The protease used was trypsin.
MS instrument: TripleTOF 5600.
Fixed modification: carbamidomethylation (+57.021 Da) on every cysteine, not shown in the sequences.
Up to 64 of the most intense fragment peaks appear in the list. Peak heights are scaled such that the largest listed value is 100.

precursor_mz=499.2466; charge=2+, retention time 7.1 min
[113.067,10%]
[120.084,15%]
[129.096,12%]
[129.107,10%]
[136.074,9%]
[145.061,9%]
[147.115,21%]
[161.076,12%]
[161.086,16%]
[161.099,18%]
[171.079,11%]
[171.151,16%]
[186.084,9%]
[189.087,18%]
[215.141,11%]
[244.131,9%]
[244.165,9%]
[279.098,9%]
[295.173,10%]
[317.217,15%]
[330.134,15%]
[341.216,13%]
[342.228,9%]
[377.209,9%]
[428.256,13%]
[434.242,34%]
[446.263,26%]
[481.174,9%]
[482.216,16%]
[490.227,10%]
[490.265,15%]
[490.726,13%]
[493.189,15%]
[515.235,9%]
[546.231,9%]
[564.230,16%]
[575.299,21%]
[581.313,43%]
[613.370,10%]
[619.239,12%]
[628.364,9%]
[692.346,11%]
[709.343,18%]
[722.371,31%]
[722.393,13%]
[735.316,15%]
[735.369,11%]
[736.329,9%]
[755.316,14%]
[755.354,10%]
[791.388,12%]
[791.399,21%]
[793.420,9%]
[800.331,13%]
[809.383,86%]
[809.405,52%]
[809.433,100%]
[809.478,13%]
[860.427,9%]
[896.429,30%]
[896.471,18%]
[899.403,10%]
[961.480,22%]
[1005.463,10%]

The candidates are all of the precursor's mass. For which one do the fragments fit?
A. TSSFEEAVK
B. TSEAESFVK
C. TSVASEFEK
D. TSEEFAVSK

The answer is TSSFEEAVK, option A.

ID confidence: high
Identified fragments: {"809.41": "y7", "722.37": "y6", "896.43": "y8", "446.26": "y4", "147.12": "y1", "575.30": "y5", "189.09": "b2", "317.22": "y3", "120.08": "immonium F", "490.73": "parent-NH3++", "428.26": "y4-H2O", "791.39": "y7-H2O", "171.08": "b2-H2O"}